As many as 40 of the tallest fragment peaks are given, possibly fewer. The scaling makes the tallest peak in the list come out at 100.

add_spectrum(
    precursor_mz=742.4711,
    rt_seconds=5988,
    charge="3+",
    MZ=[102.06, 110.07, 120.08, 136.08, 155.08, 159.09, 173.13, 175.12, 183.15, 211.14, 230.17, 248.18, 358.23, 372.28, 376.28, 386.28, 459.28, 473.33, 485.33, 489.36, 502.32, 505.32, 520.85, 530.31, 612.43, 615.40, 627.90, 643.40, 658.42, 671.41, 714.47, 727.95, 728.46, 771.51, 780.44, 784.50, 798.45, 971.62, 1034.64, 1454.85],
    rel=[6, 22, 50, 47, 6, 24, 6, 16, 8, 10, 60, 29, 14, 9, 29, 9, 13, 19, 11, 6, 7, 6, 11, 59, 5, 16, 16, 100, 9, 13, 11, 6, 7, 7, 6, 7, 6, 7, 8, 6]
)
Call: [TMT6plex]-AK[TMT6plex]LPTAVDSLLVVTLAR
Certainty: confident, 99%
Modifications: a TMT 6/10/11-plex tag on the N-terminus and a TMT 6/10/11-plex tag on K2 | Chemical formula: C96[13C]8H183N23[15N]2O27 | Precursor mass error: -0.4 ppm | Intensity explained: 26% | Cleavages seen: 8 of 16 | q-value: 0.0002 | Protein match: Peptidoglycan recognition protein 1 (PGLYRP2, E1BH94) | Protein positions: 224-240 | Species: Bos taurus | Observed mass: 2224.391 Da | Residues the ladder does not order: A1-L3, P4-T5, V7-D8, V12-A16
Explained peaks: 175.12 [y1], 230.17 [whole tag], 386.28 [b3^2], 485.33 [b5^2], 520.85 [b6^2], 627.90 [b8^2], 658.42 [y6], 671.41 [b9^2], 727.95 [b10^2], 728.46 [b10^2 M+1], 771.51 [y7], 784.50 [b11^2], 971.62 [y9], 1454.85 [y14]

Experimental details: Derived from Bos taurus. Sample details: material: serum. The peptides result from digestion with trypsin. Spectra from Q Exactive.